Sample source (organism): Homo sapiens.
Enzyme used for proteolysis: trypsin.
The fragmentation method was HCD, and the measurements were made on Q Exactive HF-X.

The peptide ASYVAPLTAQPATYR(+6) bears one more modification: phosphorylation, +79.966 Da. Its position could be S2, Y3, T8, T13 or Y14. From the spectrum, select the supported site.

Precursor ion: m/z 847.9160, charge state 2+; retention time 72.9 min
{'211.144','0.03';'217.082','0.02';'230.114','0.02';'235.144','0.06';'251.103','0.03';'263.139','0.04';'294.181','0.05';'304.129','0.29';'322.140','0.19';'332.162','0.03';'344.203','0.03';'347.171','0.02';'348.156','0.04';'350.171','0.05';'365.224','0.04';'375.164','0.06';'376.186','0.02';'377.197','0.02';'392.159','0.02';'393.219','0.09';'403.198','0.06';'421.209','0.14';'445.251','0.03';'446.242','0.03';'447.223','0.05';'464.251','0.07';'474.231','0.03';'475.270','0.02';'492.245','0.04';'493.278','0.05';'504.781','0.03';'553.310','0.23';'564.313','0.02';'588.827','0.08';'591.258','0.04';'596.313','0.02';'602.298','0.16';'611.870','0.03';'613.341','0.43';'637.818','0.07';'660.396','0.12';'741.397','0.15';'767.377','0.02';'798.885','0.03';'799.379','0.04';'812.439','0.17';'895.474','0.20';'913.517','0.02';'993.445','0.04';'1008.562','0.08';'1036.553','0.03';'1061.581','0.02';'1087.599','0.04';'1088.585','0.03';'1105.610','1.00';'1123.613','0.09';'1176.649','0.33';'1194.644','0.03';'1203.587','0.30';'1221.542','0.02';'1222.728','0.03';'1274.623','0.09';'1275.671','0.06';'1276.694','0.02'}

With the modification on T8 there is a fit to b3 at 322.140, y10++ at 602.298 and y10 at 1203.587; with it on Y3 there is not. The signal assigned to y5 at 613.341, y6 at 741.397 and y7 at 812.439 is compatible with T8 and not with T13. b3 at 322.140, y10++ at 602.298 and y10 at 1203.587 can be matched with the modification on T8, but not with it on S2. Position of the modification: T8. Written out: ASYVAPLT(ph)AQPATYR(+6).

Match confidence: 99%
Marked peaks:
211.144,int(PL)
235.144,int(YV-CO)
251.103,int(SY)
263.139,int(YV)
304.129,b3-H2O
322.140,b3
332.162,int(SYV-H2O)
344.203,y2
350.171,int(SYV)
392.159,int(PLT(ph))
403.198,b4-H2O
421.209,b4
445.251,y3
464.251,a5
474.231,b5-H2O
492.245,b5
504.781,y9-H3PO4++
553.310,y10-H3PO4++
588.827,y11-H3PO4++
591.258,int(PLT(ph)AQ)
596.313,y5-NH3
602.298,y10++
613.341,y5
637.818,y11++
741.397,y6
812.439,y7
895.474,y8-H3PO4
993.445,y8
1008.562,y9-H3PO4
1105.610,y10-H3PO4
1176.649,y11-H3PO4
1203.587,y10
1274.623,y11